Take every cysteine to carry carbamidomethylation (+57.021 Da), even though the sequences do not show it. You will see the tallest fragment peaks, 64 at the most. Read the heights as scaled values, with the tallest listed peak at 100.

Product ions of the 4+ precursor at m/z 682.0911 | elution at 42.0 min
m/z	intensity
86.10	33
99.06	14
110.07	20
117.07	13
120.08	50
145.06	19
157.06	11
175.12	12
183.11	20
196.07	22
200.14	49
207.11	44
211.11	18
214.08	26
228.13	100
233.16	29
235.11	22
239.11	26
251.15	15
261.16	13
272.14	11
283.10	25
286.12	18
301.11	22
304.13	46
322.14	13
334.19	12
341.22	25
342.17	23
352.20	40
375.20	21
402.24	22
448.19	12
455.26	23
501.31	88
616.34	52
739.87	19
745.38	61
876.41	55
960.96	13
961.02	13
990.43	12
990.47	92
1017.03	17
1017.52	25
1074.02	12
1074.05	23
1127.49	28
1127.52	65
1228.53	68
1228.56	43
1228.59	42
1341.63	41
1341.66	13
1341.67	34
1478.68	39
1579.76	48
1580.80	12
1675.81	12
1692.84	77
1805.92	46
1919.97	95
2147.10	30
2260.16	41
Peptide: GSSSFLNLNILTHLTHNMEDVLNR - 99%
Monoisotopic mass: 2724.3653 Da | Intensity explained: 75% | Protein: Sensor histidine kinase CheAY (cheAY, O25153) | Residues: 51-74 | Stretches of unproven order: G1-S2, S3-F5, L22-N23
Labelled peaks: 120.08 (immonium F) | 145.06 (b2+) | 175.12 (y1+) | 200.14 (int LN-CO) | 207.11 (int SF-CO) | 214.08 (b3-H2O+) | 228.13 (int LN) | 233.16 (int FL-CO) | 235.11 (int SF) | 239.11 (int TH) | 251.15 (int HL) | 261.16 (int FL) | 272.14 (y2-NH3+) | 301.11 (b4-H2O+) | 304.13 (int SSF-H2O) | 322.14 (int SSF) | 334.19 (int LTH-H2O) | 341.22 (int LNL) | 352.20 (int LTH) | 375.20 (int FLN) | 402.24 (y3+) | 448.19 (b5-H2O+) | 455.26 (int LNLN) | 501.31 (y4+) | 616.34 (y5+) | 739.87 (y12++) | 745.38 (y6+) | 876.41 (y7+) | 990.47 (y8+) | 1017.03 (y17++) | 1017.52 (y17++ isotope) | 1074.05 (y18++) | 1127.52 (y9+) | 1228.56 (y10+) | 1341.66 (y11+) | 1579.76 (y13+) | 1675.81 (y14-NH3+) | 1692.84 (y14+) | 1805.92 (y15+) | 1919.97 (y16+) | 2147.10 (y18+) | 2260.16 (y19+)

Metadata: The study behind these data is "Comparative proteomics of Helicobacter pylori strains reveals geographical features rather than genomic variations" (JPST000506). Digestion was done with trypsin.